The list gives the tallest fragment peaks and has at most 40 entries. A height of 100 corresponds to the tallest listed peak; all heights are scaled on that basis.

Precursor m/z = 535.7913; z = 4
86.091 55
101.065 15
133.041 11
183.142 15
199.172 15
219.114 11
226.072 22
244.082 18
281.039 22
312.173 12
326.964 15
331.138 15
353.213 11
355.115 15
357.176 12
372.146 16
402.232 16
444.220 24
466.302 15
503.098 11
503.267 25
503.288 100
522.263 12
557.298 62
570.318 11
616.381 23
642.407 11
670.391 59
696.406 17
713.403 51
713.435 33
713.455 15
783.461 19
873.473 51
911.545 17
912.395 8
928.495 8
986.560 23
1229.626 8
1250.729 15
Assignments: [(503.29, "y4"), (616.38, "y5"), (713.44, "y6"), (873.47, "y7"), (986.56, "y8"), (1229.63, "y10"), (670.39, "b6"), (911.55, "b8"), (696.41, "y6-NH3"), (642.41, "a6")]
Hits:
  ILGLC[Carbamidomethyl]LLQNELC[Carbamidomethyl]PITLNR, probability 0.90
Monoisotopic mass: 2139.1544 Da; Explained intensity: 38%; Backbone bonds with an ion: 7 of 17; Species: Homo sapiens; Neutral mass: 2139.136 Da

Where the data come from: This one is from Homo sapiens. Experimental condition: strain: 201B7 induced pluripotent stem cell line (passage 32); material: cell lysate tryptic digest. The enzyme used for digestion was trypsin. The peptides were measured on TripleTOF 5600.